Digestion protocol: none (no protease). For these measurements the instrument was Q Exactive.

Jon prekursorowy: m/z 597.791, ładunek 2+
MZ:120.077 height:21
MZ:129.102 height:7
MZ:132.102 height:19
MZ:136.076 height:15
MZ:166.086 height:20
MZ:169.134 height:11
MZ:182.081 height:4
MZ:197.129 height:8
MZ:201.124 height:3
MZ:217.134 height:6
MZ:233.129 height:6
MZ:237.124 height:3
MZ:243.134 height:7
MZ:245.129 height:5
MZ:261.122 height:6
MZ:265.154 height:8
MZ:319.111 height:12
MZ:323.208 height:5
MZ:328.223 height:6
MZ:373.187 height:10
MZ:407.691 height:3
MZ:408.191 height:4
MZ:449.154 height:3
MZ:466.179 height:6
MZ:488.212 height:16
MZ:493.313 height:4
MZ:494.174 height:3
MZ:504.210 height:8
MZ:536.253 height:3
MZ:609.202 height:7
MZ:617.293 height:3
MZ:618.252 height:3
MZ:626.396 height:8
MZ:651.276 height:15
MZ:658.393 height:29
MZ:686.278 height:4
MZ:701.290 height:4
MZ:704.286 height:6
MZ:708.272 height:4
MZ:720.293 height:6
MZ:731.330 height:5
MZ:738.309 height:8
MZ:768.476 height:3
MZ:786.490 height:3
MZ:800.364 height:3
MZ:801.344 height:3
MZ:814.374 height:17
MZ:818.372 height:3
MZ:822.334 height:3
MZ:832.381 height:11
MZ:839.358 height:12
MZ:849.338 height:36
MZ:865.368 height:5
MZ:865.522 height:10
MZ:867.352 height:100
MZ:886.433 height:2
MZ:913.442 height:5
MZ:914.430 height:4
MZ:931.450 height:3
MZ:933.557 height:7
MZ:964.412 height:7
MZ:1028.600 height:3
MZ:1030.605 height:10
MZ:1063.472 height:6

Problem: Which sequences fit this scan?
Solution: YPFQDSEPVL (confident, 98%)

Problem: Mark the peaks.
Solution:
132.102 y1+
328.223 y3+
261.122 b2+
408.191 b3+
536.253 b4+
651.276 b5+
738.309 b6+
867.352 b7+
964.412 b8+
1063.472 b9+
720.293 b6-H2O+
849.338 b7-H2O+
233.129 a2+
839.358 a7+
373.187 int PFQ
488.212 int PFQD
704.286 int PFQDSE
136.076 immonium Y

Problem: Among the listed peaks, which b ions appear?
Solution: b2, b3, b4, b5, b6, b7, b8 and b9.

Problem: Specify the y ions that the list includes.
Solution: y1 and y3.

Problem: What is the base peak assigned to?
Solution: The annotation at m/z 867.352 is b7+, which stands for the first 7 residues (YPFQDSE), charge 1+.

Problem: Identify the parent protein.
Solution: Tribbles homolog 3 (TRIB3, Q96RU7), residues 259 to 268.